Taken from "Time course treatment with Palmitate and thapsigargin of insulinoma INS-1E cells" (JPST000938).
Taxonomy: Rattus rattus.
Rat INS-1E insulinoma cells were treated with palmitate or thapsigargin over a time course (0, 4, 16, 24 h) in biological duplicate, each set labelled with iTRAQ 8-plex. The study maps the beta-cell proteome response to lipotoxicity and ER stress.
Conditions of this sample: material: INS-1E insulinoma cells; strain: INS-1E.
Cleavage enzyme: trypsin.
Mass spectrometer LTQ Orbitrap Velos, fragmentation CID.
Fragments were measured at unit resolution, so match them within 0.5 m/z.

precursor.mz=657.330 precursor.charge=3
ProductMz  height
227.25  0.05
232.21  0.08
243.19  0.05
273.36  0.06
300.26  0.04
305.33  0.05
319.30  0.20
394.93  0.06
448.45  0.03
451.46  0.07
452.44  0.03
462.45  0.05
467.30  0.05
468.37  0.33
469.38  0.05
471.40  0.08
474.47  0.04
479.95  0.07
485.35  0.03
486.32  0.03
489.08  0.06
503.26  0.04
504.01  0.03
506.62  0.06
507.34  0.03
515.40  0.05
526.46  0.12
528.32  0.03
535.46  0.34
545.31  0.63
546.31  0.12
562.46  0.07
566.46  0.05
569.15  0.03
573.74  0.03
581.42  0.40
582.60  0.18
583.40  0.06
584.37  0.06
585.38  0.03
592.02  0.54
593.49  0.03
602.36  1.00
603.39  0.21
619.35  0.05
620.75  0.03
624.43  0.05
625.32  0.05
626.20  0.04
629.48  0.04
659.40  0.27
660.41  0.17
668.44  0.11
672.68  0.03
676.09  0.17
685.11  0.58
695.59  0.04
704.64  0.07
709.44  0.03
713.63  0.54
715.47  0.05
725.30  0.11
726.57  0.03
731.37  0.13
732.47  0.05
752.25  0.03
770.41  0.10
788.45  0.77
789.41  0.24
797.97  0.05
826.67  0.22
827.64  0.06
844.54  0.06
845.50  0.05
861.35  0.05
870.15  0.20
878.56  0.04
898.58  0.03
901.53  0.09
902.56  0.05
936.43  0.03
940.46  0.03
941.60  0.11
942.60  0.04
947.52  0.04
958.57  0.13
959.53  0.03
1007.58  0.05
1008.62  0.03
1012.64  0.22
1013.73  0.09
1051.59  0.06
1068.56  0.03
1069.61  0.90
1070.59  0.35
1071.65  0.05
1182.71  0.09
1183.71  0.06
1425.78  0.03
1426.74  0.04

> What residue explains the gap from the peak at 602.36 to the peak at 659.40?
For a gap of 57.04, the match is glycine (G), with residue mass 57.02.

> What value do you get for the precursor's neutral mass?
It is 1968.968 Da, since (m/z − 1.00728) × 3 gives that value.

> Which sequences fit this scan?
(+304.21)-YLSGTDAGLEGGPESGR [confident]

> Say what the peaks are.
y2 = 232.21 | y3 = 319.30 | y4 = 448.45 | y5 = 545.31 | y6 = 602.36 | y7 = 659.40 | y8 = 788.45 | y8(2+) = 394.93 | y9 = 901.53 | y9(2+) = 451.46 | y10 = 958.57 | y10(2+) = 479.95 | y11(2+) = 515.40 | y15(2+) = 695.59 | b1 = 468.37 | b2 = 581.42 | b3 = 668.44 | b6 = 941.60 | b7 = 1012.64 | b8 = 1069.61 | b8(2+) = 535.46 | b9 = 1182.71 | b9(2+) = 592.02 | b11(2+) = 685.11 | b12 = 1425.78 | b12(2+) = 713.63 | b15(2+) = 870.15 | b16(2+) = 898.58 | y5-17 = 528.32 | y8-18 = 770.41 | b8-18 = 1051.59 | b8-18(2+) = 526.46 | b11-18(2+) = 676.09 | b14(2+) or b5 = 826.67 | b1+i = 469.38 | y5+i = 546.31 | b2+i = 582.60 | y6+i = 603.39 | y8+i = 789.41 | y9+i = 902.56 | b6+i = 942.60 | y10+i = 959.53 | b7+i = 1013.73 | b8+i = 1070.59 | b9+i = 1183.71 | b12+i = 1426.74